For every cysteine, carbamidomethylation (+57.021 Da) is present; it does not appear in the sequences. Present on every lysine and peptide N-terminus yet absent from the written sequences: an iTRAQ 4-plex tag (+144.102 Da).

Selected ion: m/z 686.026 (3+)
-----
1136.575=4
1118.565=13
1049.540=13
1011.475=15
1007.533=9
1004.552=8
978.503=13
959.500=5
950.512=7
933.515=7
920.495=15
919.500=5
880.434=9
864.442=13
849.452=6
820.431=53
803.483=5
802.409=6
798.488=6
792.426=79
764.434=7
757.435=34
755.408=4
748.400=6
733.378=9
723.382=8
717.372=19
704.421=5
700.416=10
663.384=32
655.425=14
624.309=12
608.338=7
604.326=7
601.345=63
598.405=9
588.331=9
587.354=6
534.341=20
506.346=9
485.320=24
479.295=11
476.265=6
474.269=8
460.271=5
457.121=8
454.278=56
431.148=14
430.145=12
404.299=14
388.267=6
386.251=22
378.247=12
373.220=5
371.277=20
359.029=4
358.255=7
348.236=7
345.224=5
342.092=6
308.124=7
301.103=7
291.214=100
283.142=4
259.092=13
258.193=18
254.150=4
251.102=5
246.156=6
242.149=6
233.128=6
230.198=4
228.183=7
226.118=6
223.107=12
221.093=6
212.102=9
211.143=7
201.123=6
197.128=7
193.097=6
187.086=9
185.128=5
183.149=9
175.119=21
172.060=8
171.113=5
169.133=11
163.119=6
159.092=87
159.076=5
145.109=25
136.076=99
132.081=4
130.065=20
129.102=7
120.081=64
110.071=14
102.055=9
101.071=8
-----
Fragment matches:
ion	m/z
y1 +K	291.214
y2 +Y	454.278
y3 +F	601.345
y4 +V	700.416
y5 +G	757.435
y6 +Y	920.495
y7 +S	1007.533
b1 +L	258.193
b2 +L	371.277
b3 +Y	534.341
b4 +E	663.384
b5 +E	792.426
b6 +W	978.503
b7 +A	1049.540
b8 +S	1136.575
y9-NH3++	624.309
b8-H2O	1118.565
a1	230.198
a3	506.346
a5	764.434
a6	950.512
int AS	159.076
int YG-CO	193.097
int YG	221.093
int SY-CO	223.107
int SY	251.102
int EE	259.092
int SYG	308.124
E immonium	102.055
F immonium	120.081
Y immonium	136.076
W immonium	159.092
intact tag	145.109
Call: LLYEEWASYGVFYK
P(correct): 99%
Modifications: only the fixed ones
Molecular formula: C96[13C]6H142N18[15N]2O25
Monoisotopic mass: 2055.0597 Da
Backbone bonds with an ion: 13 of 13
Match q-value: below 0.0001
Protein: Anoctamin-1 (Ano1, Q8BHY3)
Taxon: Mus musculus

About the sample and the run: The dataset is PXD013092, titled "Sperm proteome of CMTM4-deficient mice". The sample was taken from Mus musculus. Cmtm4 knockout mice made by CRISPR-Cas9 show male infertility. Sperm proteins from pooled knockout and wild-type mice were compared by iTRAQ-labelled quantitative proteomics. Sample conditions: material: sperm; itraq mix: Cmtm4 knockout and wild type. Digestion of the proteins employed trypsin. Mass spectrometer: Q Exactive.